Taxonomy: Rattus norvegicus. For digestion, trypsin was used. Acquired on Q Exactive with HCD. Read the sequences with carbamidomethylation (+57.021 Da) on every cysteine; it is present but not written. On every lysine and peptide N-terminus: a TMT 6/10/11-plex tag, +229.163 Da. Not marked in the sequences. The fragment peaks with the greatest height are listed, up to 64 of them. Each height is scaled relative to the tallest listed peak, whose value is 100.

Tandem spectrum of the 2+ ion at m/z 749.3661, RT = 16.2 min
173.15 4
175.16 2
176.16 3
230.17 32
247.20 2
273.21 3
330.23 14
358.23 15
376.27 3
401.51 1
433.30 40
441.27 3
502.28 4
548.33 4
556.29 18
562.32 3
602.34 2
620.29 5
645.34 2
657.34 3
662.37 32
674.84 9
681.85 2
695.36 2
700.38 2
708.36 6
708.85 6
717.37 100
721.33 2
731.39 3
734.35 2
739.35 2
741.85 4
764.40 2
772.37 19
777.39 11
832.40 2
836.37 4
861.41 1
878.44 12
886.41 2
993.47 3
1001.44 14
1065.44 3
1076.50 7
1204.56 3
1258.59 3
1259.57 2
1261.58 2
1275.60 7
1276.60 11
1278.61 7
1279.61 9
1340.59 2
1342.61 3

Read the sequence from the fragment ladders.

Since the precursor at m/z 749.3661 has charge 2+, its neutral mass is 1496.718 Da.

y series read C-terminus first; origin at water plus a proton (19.018):
y1 376.27: +357.25 = K(+229.16)
y2 433.30: +57.03 = G
y3 548.33: +115.03 = D
y4 662.37: +114.04 = N
y5 777.39: +115.02 = maybe D
y6 878.44: +101.05 = T
y7 993.47: +115.03 = D
From the final y ion to the whole peptide (MH+): 504.25 = possibly M(+15.99) + Q, after taking off the terminal +229.16

b series read N-terminus first; origin at a proton (1.007):
b1 358.23: +357.22 = Q with the terminal +229.16
b3 620.29: +262.06 = possibly D + M(+15.99)
b4 721.33: +101.04 = T
b5 836.37: +115.04 = maybe D
b7 1065.44: +229.07 = possibly D + N
Gap between the last b ion and the whole peptide (MH+, less water): 414.27 = possibly G + K(+229.16)

Given the precursor mass, the b ion at 358.23 and the y ion at 993.47 break bonds that are 147.03 apart: M(+15.99)

From these steps alone: QM[+15.9949]DT<gap 115.04>NDGK.

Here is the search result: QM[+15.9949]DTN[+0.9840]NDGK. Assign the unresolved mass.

- N[+0.9840]: calculated 115.027, observed 115.04
Its calculated mass is 1496.718 Da, and the precursor gives 1496.718.

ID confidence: confident, 99%
Peaks accounted for:
* 376.27 = y1
* 433.30 = y2
* 548.33 = y3
* 662.37 = y4
* 777.39 = y5
* 878.44 = y6
* 993.47 = y7
* 358.23 = b1
* 620.29 = b3
* 721.33 = b4
* 836.37 = b5
* 1065.44 = b7
* 645.34 = y4-17
* 861.41 = y6-17
* 1076.50 = y8-64
* 441.27 = b2-64
* 556.29 = b3-64
* 657.34 = b4-64
* 772.37 = b5-64
* 886.41 = b6-64
* 1001.44 = b7-64
* 330.23 = a1
* 717.37 = precursor-64(2+)
* 230.17 = intact tag